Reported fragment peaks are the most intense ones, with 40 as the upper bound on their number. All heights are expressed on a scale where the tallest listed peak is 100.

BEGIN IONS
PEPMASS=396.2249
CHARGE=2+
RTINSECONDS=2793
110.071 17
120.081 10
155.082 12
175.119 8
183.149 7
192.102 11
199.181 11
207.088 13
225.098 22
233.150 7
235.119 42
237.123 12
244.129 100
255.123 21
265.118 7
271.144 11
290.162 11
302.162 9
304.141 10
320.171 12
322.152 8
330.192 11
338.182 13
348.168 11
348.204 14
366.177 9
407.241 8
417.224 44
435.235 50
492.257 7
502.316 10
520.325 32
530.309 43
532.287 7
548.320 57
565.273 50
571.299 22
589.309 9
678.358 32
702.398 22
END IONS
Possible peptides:
* HSPLLPQ | very low
* IPHSLPGA | very low
Annotated peaks for the first candidate:
244.13,y(2)
548.32,b(5)
435.24,b(4)
417.22,b(4)-H2O
530.31,b(5)-H2O
520.33,a(5)
225.10,b(2)
110.07,imm. H
207.09,b(2)-H2O
304.14,b(3)-H2O
322.15,b(3)
407.24,a(4)

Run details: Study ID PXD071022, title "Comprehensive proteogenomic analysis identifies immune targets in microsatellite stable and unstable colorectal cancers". Species: Homo sapiens. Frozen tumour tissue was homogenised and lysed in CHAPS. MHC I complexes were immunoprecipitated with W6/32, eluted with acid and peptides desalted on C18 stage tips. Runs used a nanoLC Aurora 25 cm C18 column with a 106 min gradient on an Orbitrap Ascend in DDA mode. Sample details: material: primary tumor tissue (colon); clinical group: colorectal adenocarcinoma; extract: HLA class I peptides (W6/32 immunoprecipitation). Peptides analyzed as is, no protease digest. Instrument used: Orbitrap Ascend.